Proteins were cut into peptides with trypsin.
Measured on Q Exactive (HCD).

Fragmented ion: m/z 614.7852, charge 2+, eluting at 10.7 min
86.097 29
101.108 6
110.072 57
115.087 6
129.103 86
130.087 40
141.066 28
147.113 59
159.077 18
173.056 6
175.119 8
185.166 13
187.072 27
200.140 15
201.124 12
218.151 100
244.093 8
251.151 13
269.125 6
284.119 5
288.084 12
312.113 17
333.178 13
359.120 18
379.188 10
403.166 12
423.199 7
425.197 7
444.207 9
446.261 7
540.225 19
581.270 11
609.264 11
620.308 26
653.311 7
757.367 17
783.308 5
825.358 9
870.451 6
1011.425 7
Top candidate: ADGDLHC[Propionamide]LDAK [highly likely, 90%]
Modified residues: propionamide on C7
Chemical formula: C50H81N15O19S
Monoisotopic mass: 1227.5554 Da
Precursor mass error: +0.4 ppm
Explained intensity: 89%
Bond coverage: 9 of 10
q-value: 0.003
Residues whose order the peaks leave open: A1-D2
Identified fragments: y2 218.151, y1-H2O 129.103, y1 147.113, H immonium 110.072, y1-NH3 130.087, L/I immonium 86.097, b2 187.072, y5 620.308, DLHC[Propionamide] internal 540.225, b4 359.120, a2 159.077, HC[Propionamide] internal 312.113, y6 757.367, y2-H2O 200.140, y3 333.178, LH internal 251.151, C[Propionamide]LD internal 403.166, DGD internal 288.084, y2-NH3 201.124, a6 581.270, b6 609.264, y6²⁺ 379.188, b3 244.093, LHC[Propionamide] internal 425.197, b9 1011.425, GDLH internal 423.199, y4 446.261, DG internal 173.056, K immonium 101.108, y7 870.451, b7 783.308, HC[Propionamide]-CO internal 284.119